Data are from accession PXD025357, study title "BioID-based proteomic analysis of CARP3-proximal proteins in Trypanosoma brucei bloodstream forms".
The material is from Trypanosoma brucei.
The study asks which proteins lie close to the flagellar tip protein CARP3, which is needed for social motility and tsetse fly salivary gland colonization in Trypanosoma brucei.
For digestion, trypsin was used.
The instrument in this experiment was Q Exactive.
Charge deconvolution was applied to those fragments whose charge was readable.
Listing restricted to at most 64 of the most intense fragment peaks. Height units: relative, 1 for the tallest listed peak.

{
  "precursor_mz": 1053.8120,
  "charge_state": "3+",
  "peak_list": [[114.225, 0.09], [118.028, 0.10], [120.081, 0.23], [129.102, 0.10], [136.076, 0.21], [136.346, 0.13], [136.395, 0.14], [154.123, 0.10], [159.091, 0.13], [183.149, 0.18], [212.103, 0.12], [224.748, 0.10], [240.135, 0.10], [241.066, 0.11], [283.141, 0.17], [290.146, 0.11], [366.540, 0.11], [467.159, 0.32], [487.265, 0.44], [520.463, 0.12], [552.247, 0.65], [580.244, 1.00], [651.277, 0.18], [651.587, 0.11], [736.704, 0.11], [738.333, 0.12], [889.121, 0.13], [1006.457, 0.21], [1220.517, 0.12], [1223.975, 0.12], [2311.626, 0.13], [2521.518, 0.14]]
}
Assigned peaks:
487.265,y4
1006.457,y8
1220.517,y10 +DV
241.066,b2 +C[+39.9949]P
467.159,b4 +EP
580.244,b5 +L
651.277,b6 +A
552.247,a5
212.103,PN internal
283.141,PNA internal
120.081,imm(F)
Candidate: C[+39.9949]PEPLAEAGFPVPNASFTADVMMEQPQSR
Certainty: 40%
Alternative assignments: something else (confidence 60%)